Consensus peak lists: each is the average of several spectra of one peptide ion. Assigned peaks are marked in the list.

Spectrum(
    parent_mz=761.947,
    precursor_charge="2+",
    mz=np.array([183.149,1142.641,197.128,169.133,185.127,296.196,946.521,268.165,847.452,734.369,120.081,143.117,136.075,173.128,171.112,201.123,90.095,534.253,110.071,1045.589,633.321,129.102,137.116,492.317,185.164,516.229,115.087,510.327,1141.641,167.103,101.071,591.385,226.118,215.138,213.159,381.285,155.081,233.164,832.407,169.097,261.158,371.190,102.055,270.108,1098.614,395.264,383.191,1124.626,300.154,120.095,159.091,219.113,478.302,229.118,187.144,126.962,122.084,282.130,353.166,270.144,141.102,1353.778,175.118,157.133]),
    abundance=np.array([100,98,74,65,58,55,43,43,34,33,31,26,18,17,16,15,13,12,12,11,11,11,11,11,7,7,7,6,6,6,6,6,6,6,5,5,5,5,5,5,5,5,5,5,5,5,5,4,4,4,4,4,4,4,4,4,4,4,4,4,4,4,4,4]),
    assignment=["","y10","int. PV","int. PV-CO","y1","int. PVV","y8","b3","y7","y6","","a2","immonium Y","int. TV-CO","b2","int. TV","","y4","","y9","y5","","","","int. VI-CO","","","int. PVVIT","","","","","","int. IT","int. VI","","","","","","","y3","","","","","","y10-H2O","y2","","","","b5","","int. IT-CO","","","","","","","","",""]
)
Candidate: GLPIPVVITVYADR(+10)
Certainty: secure, 99%
Could also be: -
Modified residues: a heavy SILAC label on R14
Formula: C65[13C]6H117N13[15N]4O19
Matched intensity: 67%
From protein: Large ribosomal subunit protein uL11 (rplK, P0A7J7)
Position in protein: 52-65
Order not shown by the fragments: G1-L2

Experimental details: The sample derives from Escherichia coli. Tandem mass spectra were obtained by HCD.